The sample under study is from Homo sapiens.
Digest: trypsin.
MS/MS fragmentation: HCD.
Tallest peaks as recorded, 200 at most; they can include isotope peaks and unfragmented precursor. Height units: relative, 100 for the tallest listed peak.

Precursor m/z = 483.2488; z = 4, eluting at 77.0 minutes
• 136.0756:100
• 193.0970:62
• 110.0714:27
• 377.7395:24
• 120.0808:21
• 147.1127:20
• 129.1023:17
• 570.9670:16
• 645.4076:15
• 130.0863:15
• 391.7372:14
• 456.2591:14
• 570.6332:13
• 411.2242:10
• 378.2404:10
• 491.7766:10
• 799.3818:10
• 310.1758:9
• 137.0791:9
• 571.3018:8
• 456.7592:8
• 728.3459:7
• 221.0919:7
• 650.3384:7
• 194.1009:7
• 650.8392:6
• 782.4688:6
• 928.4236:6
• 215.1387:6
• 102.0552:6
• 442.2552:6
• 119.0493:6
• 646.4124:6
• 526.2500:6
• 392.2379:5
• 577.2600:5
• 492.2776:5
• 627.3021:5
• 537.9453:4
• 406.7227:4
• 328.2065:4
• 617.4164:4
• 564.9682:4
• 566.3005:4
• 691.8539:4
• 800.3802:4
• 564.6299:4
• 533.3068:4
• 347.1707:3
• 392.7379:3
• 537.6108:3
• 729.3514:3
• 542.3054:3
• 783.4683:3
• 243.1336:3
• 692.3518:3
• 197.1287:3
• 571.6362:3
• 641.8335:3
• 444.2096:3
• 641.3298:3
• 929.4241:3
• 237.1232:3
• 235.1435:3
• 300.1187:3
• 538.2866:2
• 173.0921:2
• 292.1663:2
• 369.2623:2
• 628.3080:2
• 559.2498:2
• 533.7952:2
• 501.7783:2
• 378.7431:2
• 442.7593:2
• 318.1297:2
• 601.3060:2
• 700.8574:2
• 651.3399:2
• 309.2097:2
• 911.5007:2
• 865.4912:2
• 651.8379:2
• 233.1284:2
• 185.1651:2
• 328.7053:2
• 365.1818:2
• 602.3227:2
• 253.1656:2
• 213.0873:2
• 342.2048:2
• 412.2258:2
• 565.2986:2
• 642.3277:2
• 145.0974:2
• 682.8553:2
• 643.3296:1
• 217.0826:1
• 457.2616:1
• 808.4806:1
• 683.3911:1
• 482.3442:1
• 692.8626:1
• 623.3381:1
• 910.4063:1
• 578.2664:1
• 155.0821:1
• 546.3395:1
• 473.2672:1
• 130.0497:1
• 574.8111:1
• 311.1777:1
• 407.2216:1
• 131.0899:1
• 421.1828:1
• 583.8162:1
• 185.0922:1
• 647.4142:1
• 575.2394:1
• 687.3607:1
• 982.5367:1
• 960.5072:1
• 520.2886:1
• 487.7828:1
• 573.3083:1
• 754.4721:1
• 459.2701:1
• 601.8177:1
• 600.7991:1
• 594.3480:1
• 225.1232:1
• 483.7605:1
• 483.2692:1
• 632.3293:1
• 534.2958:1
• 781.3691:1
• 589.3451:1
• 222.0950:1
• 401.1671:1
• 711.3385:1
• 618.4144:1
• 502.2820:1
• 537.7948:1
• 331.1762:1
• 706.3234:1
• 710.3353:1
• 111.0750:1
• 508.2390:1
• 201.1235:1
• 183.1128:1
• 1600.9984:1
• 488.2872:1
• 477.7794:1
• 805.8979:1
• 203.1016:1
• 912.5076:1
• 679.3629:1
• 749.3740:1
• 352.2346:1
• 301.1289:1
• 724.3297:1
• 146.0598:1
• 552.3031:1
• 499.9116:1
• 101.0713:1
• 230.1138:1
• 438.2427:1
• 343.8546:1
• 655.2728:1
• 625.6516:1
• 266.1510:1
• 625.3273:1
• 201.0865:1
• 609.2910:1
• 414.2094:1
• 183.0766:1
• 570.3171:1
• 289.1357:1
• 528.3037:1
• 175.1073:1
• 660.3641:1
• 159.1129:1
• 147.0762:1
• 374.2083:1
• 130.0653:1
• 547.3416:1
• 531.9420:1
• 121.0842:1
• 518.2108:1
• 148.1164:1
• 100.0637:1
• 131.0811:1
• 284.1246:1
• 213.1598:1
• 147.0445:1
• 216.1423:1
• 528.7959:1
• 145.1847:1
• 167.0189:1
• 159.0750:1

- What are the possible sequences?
    GYVIRLYHEATTDTYK (prob. 99%)

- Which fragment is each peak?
  147.1127 → y1
310.1758 → y2
411.2242 → y3
526.2500 → y4
627.3021 → y5
728.3459 → y6
799.3818 → y7
928.4236 → y8
749.3740 → y12^2
499.9116 → y12^3
537.6108 → y13^3
570.6332 → y14^3
221.0919 → b2
589.3451 → b5
865.4912 → b7
501.7783 → b8^2
566.3005 → b9^2
601.8177 → b10^2
129.1023 → y1-18
130.0863 → y1-17
147.0762 → y2-17^2
508.2390 → y4-18
609.2910 → y5-18
710.3353 → y6-18
781.3691 → y7-18
910.4063 → y8-18
193.0970 → a2
292.1663 → a3
145.0974 → int AT-28
155.0821 → int AT-18
173.0921 → int AT
175.1073 → int TT-28
183.0766 → int EA-18
185.0922 → int TT-18
185.1651 → int VI-28
201.0865 → int EA
203.1016 → int TT
213.1598 → int VI
217.0826 → int TD
300.1187 → int TTD-18
301.1289 → int YH
318.1297 → int TTD
369.2623 → int VIR
482.3442 → int VIRL
546.3395 → int IRLY
570.3171 → int RLYH
102.0552 → immonium E
110.0714 → immonium H
136.0756 → immonium Y
111.0750 → immonium H M+1
131.0899 → y1-17 M+1
137.0791 → immonium Y M+1
148.1164 → y1 M+1
194.1009 → a2 M+1
222.0950 → b2 M+1
311.1777 → y2 M+1
412.2258 → y3 M+1
502.2820 → b8^2 M+1
537.9453 → y13^3 M+1
547.3416 → int IRLY M+1
570.9670 → y14^3 M+1
571.3018 → y14^3 M+2
571.6362 → y14^3 M+3
628.3080 → y5 M+1
729.3514 → y6 M+1
800.3802 → y7 M+1
929.4241 → y8 M+1